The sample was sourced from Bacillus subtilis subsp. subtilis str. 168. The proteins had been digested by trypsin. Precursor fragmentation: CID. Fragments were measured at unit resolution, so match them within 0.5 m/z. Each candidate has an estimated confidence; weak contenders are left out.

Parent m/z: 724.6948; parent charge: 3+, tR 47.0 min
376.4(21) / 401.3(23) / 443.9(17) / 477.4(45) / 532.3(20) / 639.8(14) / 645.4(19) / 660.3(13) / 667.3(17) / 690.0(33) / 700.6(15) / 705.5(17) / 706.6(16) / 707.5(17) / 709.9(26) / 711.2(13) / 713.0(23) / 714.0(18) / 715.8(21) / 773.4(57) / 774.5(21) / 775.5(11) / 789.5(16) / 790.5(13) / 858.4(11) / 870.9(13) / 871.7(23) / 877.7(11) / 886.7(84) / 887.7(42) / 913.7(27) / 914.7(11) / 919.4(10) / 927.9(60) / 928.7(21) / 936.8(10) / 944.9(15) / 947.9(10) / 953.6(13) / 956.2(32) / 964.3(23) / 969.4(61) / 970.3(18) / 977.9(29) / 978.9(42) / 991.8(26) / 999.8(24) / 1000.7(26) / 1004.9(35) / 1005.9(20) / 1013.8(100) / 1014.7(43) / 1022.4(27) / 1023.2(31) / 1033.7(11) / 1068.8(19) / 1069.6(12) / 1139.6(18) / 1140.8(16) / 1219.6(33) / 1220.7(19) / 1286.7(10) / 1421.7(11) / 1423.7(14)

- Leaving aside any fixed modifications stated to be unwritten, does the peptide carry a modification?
  Nope.

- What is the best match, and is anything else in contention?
  REDMLQLFADSDRYLTAK (very high)

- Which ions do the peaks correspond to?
  376.4: y6++ | 953.6: y8 | 477.4: y8++ | 1068.8: y9 | 1139.6: y10 | 1286.7: y11 | 700.6: y12++ | 401.3: b3 | 532.3: b4 | 645.4: b5 | 773.4: b6 | 443.9: b7++ | 1033.7: b8 | 1219.6: b10 | 1421.7: b12 | 789.5: b13++ | 870.9: b14++ | 927.9: b15++ | 977.9: b16++ | 1013.8: b17++ | 886.7: y15++ or b7 | 774.5: b6 iso1 | 1069.6: y9 iso1 | 1140.8: y10 iso1 | 1220.7: b10 iso1